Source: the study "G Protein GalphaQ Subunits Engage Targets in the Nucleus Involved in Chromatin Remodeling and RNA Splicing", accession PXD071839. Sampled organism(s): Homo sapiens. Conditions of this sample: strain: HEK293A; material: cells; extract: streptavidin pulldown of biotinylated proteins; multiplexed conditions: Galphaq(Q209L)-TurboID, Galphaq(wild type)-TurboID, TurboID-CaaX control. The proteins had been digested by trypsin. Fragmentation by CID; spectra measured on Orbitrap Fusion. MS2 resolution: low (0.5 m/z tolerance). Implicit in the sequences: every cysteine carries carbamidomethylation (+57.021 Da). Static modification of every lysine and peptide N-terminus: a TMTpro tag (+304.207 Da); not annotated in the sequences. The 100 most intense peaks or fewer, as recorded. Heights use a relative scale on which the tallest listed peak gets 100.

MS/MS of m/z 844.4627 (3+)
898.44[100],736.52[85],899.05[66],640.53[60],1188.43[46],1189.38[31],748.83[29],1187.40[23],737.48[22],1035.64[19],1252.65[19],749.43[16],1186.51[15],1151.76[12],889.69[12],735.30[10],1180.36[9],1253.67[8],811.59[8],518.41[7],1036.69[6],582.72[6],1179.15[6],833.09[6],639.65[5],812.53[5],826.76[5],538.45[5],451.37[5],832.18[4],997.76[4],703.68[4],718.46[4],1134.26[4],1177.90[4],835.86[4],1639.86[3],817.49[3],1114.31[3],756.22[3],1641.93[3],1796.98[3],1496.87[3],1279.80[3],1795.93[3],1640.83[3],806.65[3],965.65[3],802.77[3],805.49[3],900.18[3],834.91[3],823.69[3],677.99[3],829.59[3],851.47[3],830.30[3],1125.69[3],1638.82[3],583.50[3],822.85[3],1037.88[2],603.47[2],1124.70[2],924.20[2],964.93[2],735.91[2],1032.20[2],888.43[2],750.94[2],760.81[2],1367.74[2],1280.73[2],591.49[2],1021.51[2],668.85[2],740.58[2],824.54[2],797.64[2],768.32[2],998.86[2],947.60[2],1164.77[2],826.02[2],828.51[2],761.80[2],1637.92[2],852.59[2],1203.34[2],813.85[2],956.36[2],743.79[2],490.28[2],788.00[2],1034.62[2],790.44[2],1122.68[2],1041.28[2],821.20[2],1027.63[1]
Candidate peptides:
1. GQIKEDGCPSDPTSK (high)
Modifications: only the fixed ones
Theoretical neutral mass: 2530.3519 Da
Mass error: +5.7 ppm
Intensity explained: 49%
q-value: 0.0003
Organism: Homo sapiens
Fragment annotation: y1+ 451.37; y2+ 538.45; y4+ 736.52; y5+ 851.47; y9+ 1252.65; y10+ 1367.74; y13++ 1021.51; b3+ 603.47; b5+ 1164.77; b6+ 1279.80; b6++ 640.53; b8+ 1496.87; b11+ 1795.93; b11++ 898.44; b13++ 997.76; y4-H2O+ 718.46; b11-H2O++ 889.69; y11++ or b8++ 748.83; y7+ or b4+ 1035.64; y4+ M+1 737.48; y5+ M+1 852.59; y9+ M+1 1253.67; b6+ M+1 1280.73; b11+ M+1 1796.98